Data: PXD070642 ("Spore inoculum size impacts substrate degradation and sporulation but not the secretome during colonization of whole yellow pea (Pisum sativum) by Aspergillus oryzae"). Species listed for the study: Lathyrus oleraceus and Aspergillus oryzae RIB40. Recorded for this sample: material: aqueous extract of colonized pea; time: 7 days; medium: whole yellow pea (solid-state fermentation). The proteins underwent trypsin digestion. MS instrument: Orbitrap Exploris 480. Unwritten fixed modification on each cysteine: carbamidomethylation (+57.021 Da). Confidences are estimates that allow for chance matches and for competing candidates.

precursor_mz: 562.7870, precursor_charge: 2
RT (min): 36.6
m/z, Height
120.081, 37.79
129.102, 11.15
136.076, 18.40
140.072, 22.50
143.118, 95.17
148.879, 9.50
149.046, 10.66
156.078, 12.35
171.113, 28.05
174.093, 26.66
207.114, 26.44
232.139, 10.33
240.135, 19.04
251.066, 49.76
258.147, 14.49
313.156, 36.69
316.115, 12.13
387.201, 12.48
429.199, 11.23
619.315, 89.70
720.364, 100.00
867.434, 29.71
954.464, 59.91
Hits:
1) GISFTGGTATGR | 90%
Mods: none
Monoisotopic mass: 1123.5622 Da
Precursor error: -2.4 ppm
Share of listed intensity explained: 67%
Bond coverage: 5 of 11
Taxon: Aspergillus oryzae
Precursor neutral mass: 1123.559 Da
Stretches of unproven order: G1-I2, G6-T10, G11-R12
What each peak is: Imm-F at 120.081, a(2) at 143.118, b(2) at 171.113, y(2) at 232.139, b(3)-H2O at 240.135, b(3) at 258.147, b(4)-H2O at 387.201, y(7) at 619.315, y(8) at 720.364, y(9) at 867.434, y(10) at 954.464